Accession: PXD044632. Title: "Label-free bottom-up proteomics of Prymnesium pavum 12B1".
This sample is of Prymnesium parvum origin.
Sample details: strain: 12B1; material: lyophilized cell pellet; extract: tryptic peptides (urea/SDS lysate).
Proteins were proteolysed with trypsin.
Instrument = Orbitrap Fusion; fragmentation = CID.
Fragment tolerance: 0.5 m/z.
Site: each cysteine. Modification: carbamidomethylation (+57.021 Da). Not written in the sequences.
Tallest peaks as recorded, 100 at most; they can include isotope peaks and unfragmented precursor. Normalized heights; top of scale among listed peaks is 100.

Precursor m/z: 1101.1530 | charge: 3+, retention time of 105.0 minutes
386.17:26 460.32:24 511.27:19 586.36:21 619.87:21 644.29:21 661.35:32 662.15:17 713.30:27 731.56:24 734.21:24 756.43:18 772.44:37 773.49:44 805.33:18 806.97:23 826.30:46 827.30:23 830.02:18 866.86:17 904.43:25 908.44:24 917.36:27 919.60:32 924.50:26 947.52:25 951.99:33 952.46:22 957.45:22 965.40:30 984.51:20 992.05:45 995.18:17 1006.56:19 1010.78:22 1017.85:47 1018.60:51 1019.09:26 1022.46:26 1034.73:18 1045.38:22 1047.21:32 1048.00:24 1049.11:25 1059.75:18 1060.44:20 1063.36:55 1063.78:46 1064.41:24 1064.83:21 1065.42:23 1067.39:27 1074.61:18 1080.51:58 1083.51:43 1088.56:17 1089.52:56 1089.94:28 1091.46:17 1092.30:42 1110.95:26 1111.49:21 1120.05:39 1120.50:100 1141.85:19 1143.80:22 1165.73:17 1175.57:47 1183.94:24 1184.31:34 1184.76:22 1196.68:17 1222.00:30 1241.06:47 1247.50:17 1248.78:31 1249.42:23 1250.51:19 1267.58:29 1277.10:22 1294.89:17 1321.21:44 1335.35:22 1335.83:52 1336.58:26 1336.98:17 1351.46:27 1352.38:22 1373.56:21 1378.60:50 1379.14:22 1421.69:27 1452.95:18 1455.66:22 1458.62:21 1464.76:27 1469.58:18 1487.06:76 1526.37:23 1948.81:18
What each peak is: 460.32 is y4 | 731.56 is y7 +GTL | 919.60 is y9 +GM | 1006.56 is y10 +S | 1063.78 is y11 +G | 1222.00 is y13 +GT | 1335.83 is y15 +GG | 1017.85 is y21++ | 1184.31 is y24++ +QGF | 1241.06 is y25++ +L | 1378.60 is y27++ +DC | 1458.62 is y28++ +C | 1487.06 is y29++ +G | 1034.73 is y30+++ +E | 1063.36 is b9 | 1267.58 is b11 +GF | 1421.69 is b28++ | 644.29 is b6-H2O | 917.36 is b8-H2O | 1045.38 is b9-H2O | 1948.81 is b17-H2O | 1277.10 is b25-H2O++ | 1120.05 is b21++ or y23++
Best hit: EAEGCDCLQGFNM[Oxidation]THSLGGGTGSGMGTLLISK (very high, 98%)
PTMs: oxidation on M13
Theoretical neutral mass: 3300.4519 Da
Precursor mass error: -4.5 ppm
Intensity explained: 27%
Cleavages seen: 15 of 31
Observed mass: 3300.437 Da